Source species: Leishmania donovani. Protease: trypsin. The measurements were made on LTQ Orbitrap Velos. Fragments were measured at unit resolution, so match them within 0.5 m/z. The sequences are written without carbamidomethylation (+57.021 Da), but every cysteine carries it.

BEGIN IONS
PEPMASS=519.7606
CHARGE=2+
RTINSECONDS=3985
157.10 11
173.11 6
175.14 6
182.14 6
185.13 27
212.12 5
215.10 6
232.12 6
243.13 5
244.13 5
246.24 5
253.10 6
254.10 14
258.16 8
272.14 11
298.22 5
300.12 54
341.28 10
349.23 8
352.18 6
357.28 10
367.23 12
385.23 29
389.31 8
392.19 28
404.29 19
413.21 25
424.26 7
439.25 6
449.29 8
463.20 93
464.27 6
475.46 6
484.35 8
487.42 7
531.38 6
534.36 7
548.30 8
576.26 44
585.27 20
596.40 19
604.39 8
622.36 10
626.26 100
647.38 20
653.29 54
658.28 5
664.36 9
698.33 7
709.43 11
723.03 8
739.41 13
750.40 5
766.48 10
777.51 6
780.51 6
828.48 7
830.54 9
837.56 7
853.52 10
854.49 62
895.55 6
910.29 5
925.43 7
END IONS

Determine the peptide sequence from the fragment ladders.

Precursor m/z 519.7606 at 2+ works out to 1037.507 Da neutral mass.

y series from the C-terminal end, starting value H2O + H+ (19.018):
y1 175.14: +156.12 = R
y2 232.12: +56.98 = G
y3 392.19: +160.07 = C(+57.02)
y4 463.20: +71.01 = A
y5 626.26: +163.06 = Y
y6 739.41: +113.15 = L/I
y7 854.49: +115.08 = D
y8 925.43: +70.94 = A
From the last y ion to the intact peptide (MH+): 113.08 = L/I

b ladder, starting at 1.007 for a proton, read from the N-terminus:
b2 185.13: +184.12 = possibly A + L/I, or P + S (order not shown)
b3 300.12: +114.99 = D
b4 413.21: +113.09 = L/I
b5 576.26: +163.05 = Y
b6 647.38: +71.12 = A
Delta mass, final b ion to full peptide (MH+ minus water): 373.12 = an open gap

Peptide: IADLYACGR | calculated mass: 1037.496 Da. Note that the steps do not separate L from I.

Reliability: 99%
Fragment assignments: 626.26 = y5 | 463.20 = y4 | 854.49 = y7 | 300.12 = b3 | 576.26 = b5 | 385.23 = a4 | 392.19 = y3 | 185.13 = b2 | 413.21 = b4 | 647.38 = b6 | 739.41 = y6 | 272.14 = a3 | 157.10 = a2 or y1-H2O | 548.30 = a5 | 925.43 = y8 | 232.12 = y2 | 175.14 = y1 | 464.27 = y4 iso1 | 215.10 = y2-NH3